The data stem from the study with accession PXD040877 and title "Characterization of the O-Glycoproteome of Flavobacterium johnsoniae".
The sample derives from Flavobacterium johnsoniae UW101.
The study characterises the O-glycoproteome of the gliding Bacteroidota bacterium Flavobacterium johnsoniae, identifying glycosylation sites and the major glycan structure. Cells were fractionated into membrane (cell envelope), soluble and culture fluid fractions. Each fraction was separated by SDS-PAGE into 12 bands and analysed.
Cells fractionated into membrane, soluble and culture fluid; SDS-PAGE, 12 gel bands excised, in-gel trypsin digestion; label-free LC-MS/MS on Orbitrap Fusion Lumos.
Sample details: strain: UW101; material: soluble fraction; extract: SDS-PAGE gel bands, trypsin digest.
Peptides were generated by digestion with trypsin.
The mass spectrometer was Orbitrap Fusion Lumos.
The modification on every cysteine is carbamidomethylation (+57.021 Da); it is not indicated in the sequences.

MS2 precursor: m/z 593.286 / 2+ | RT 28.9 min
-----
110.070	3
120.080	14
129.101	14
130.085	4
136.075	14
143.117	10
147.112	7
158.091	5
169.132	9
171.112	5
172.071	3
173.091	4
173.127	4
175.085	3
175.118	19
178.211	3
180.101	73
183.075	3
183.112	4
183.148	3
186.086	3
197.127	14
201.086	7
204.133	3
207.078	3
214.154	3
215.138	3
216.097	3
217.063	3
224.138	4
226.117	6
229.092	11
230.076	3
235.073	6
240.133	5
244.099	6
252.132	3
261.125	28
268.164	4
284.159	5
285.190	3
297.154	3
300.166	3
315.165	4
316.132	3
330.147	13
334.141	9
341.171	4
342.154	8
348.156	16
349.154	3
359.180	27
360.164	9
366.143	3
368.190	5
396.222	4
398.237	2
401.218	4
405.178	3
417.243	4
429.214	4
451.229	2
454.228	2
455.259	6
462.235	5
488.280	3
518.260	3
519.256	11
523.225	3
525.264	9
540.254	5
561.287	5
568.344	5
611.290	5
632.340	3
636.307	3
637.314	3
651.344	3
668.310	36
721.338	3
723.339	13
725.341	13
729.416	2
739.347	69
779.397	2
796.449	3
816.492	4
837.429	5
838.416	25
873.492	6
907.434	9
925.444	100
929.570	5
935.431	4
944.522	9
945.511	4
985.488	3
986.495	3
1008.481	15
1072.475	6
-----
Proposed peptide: IM[+15.9949]SVAGAYW[+15.9949]R [likely]
Ions assigned:
y(1) 175.118
y(3) 540.254
y(4) 611.290
y(5) 668.310
y(6) 739.347
y(7) 838.416
y(8) 925.444
y(9) 1072.475
b(2) 261.125
b(3) 348.156
b(5) 518.260
y(1)-17 158.091
y(2)-18 359.180
y(2)-17 360.164
y(3)-17 523.225
y(8)-18 907.434
y(9)-64 1008.481
b(2)-64 197.127
b(3)-64 284.159
b(3)-18 330.147
b(4)-18 429.214
precursor-64(2+) 561.287
int(VA-28) 143.117
int(VA) 171.112
int(M[+15.9949]S-28) 207.078
int(M[+15.9949]S-18) 217.063
int(M[+15.9949]S) 235.073
int(SVAG) 315.165
int(M[+15.9949]SV-18) 316.132
int(M[+15.9949]SV) 334.141
int(YW[+15.9949]) 366.143
int(M[+15.9949]SVA) 405.178
immonium Y 136.075